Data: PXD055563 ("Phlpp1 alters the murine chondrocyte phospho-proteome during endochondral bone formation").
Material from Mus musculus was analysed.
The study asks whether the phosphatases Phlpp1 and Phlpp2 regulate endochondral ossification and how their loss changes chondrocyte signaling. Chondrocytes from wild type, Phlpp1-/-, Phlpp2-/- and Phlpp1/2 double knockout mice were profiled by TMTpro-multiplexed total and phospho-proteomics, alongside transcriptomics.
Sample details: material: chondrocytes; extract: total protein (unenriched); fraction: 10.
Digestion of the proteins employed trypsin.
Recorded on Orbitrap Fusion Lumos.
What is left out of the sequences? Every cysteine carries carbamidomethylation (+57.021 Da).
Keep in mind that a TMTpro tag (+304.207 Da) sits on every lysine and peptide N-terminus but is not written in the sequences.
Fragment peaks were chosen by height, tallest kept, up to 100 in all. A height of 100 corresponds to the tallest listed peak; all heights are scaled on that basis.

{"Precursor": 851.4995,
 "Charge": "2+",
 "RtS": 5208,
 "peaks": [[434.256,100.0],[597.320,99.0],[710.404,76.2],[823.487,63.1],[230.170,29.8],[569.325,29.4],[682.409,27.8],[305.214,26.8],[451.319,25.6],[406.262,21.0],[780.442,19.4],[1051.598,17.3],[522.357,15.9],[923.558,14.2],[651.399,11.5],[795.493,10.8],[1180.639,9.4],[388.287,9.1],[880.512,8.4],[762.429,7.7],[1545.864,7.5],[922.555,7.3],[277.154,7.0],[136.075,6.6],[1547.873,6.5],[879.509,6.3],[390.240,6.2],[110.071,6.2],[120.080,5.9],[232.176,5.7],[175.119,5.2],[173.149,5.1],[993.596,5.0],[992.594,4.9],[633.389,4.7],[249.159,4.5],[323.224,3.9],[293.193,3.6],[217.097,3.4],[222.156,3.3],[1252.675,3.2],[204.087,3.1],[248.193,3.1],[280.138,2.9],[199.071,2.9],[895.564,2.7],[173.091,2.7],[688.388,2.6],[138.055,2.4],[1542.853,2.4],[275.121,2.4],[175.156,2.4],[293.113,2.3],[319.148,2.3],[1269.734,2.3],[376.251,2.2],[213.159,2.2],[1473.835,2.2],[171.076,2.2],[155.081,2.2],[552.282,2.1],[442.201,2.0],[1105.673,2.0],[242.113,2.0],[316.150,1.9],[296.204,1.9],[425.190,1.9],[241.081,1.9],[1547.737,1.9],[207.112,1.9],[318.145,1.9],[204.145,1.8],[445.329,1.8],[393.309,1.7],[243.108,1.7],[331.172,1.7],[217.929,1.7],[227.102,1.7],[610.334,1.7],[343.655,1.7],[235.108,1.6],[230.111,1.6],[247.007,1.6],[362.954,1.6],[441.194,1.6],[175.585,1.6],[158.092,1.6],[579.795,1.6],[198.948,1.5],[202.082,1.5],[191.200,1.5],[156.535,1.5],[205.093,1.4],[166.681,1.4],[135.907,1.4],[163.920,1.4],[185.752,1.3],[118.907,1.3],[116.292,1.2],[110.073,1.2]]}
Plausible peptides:
1) EYILVEEAK [near certain]
Elemental formula: C66[13C]14H130N12[15N]4O23 | Calculated monoisotopic mass: 1700.9846 Da | Mass error: -0.1 ppm | Intensity explained: 73% | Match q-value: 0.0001 | Source protein: Prolyl 4-hydroxylase subunit alpha-2 (P4ha2, Q60716) | Protein positions: 48-56 | Species: Mus musculus | Precursor neutral mass: 1700.984 Da | Order not shown by the fragments: none
Fragment matches:
- imm Y, 136.075
- internal LV, 213.159
- internal YI-28, 249.159
- internal YI, 277.154
- cleaved tag, 305.214
- internal YIL, 390.240
- a1, 406.262
- b1, 434.256
- y1, 451.319
- y2, 522.357
- a2, 569.325
- b2, 597.320
- y3-18, 633.389
- y3, 651.399
- a3, 682.409
- b3, 710.404
- y4-18, 762.429
- y4, 780.442
- a4, 795.493
- b4, 823.487
- y5, 879.509
- b5, 922.555
- y6, 992.594
- y6 13C, 993.596
- b6, 1051.598
- y7, 1105.673
- b7, 1180.639